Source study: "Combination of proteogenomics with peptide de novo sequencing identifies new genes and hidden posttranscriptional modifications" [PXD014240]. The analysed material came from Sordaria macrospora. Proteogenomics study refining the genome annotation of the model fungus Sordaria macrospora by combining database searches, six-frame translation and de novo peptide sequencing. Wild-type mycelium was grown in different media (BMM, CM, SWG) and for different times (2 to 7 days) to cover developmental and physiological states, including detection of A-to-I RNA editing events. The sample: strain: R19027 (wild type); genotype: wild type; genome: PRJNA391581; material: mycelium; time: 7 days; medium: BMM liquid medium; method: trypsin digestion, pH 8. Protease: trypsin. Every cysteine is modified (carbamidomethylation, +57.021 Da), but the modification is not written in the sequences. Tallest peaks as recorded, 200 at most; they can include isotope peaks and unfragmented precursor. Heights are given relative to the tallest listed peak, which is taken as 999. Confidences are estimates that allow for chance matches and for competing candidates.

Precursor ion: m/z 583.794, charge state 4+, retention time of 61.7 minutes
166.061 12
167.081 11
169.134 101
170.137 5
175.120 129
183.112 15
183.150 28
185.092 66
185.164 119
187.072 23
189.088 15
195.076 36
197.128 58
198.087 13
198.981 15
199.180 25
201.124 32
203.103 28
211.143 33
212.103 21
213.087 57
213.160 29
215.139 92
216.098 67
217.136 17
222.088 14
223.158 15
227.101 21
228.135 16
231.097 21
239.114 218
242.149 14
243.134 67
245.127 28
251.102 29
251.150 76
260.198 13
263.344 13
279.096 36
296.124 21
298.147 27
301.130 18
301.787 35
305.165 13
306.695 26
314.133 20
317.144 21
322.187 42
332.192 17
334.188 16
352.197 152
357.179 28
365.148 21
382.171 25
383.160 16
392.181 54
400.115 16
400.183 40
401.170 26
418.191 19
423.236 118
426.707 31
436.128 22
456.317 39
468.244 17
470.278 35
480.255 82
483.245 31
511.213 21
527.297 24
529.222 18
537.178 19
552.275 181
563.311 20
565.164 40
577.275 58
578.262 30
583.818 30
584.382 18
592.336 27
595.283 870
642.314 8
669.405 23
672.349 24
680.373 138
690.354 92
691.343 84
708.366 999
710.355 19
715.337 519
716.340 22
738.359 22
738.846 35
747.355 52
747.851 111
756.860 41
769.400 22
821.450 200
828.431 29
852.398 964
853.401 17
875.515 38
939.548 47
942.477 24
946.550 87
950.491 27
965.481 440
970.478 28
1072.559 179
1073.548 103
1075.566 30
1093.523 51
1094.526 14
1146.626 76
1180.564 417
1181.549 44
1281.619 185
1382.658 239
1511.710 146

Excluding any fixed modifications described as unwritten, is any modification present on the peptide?
No modification to report.

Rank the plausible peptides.
THLQDLIETTSQIHYETFR
How sure: high
Not ruled out: none found

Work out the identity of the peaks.
175.12 → y1
185.09 → int. TT-H2O
189.09 → int. TS
198.09 → int. SQ-H2O
203.10 → int. TT
213.09 → int. ET-H2O
215.14 → int. IE-CO
216.10 → int. SQ
231.10 → int. ET
239.11 → b2
242.15 → int. LQ
243.13 → int. IE
251.15 → int. HL
298.15 → b5++
301.13 → int. HY
317.14 → int. TSQ
322.19 → y2
334.19 → b3-H2O
352.20 → b3
357.18 → int. LQD
418.19 → y6-NH3++
423.24 → y3
426.71 → y6++
480.26 → b4
483.25 → y7++
552.28 → y4
577.28 → b5-H2O
578.26 → b5-NH3
595.28 → b5
680.37 → a6
690.35 → b6-H2O
691.34 → b6-NH3
708.37 → b6
715.34 → y5
716.34 → y5 M+1
747.36 → y12-H2O++
747.85 → y12-NH3++
821.45 → b7
852.40 → y6
853.40 → y6 M+1
950.49 → b8
965.48 → y7
1180.56 → y9
1281.62 → y10
1382.66 → y11
1511.71 → y12

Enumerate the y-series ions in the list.
y1, y2, y3, y4, y5, y6, y7, y9, y10, y11 and y12.

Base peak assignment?
The signal at m/z 708.366 corresponds to b6, namely the first 6 residues (THLQDL), charge 1+.